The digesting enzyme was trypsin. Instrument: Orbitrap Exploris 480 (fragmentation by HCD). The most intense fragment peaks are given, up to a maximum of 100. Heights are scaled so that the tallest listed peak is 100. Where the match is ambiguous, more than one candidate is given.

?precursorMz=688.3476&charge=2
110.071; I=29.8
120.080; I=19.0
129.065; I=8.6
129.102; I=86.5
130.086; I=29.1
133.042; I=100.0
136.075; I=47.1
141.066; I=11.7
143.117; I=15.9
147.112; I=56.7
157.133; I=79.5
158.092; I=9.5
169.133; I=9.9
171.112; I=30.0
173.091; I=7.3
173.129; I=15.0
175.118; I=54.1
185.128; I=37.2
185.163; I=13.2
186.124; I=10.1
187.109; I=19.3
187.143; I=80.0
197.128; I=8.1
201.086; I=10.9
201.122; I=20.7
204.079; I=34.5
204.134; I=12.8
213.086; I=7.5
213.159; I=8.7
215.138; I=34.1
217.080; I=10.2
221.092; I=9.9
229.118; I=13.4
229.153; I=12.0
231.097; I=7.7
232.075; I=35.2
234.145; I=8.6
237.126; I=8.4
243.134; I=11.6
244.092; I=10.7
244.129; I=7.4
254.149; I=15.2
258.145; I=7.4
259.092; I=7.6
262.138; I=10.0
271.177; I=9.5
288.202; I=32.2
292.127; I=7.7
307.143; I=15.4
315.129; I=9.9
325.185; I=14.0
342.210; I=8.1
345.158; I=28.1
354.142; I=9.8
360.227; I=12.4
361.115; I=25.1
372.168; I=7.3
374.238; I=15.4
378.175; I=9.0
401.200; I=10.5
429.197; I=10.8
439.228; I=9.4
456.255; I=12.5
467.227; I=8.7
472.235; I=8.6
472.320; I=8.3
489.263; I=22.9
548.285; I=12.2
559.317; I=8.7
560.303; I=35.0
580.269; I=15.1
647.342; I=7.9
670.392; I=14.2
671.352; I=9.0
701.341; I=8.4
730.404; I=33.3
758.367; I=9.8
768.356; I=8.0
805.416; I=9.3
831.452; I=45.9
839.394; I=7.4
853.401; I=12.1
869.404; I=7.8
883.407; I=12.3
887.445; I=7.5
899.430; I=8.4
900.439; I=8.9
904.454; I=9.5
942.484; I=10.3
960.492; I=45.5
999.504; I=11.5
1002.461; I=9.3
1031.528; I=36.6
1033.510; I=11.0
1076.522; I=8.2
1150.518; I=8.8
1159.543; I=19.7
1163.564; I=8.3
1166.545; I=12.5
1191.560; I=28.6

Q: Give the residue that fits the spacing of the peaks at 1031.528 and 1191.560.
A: The spacing of 160.032 matches cysteine (C) with carbamidomethylation, whose residue mass is 160.031.

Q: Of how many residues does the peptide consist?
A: The peptide is 13 residues long.

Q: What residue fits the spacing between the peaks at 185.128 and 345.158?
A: With a residue mass of 160.031, cysteine (C) with carbamidomethylation matches the gap of 160.030.

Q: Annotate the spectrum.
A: 129.102 (y1-18) | 130.086 (y1-17) | 133.042 (immonium C(cam)) | 147.112 (y1) | 157.133 (a2) | 185.128 (b2) | 229.153 (y2-17) | 315.129 (AEN internal) | 342.210 (y3-18) | 345.158 (b3) | 360.227 (y3) | 361.115 (C(cam)AE internal) | 401.200 (ETGI internal) | 472.235 (y4-17) | 489.263 (y4) | 560.303 (y5) | 730.404 (y7) | 831.452 (y8) | 869.404 (b9-18) | 942.484 (y9-18) | 960.492 (y9) | 1031.528 (y10) | 1191.560 (y11)

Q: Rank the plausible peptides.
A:
1. AIC(cam)AETGIAENVK [confident]

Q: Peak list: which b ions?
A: b2 and b3.

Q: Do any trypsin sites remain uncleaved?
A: There are none.

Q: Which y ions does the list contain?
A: y1, y3, y4, y5, y7, y8, y9, y10 and y11.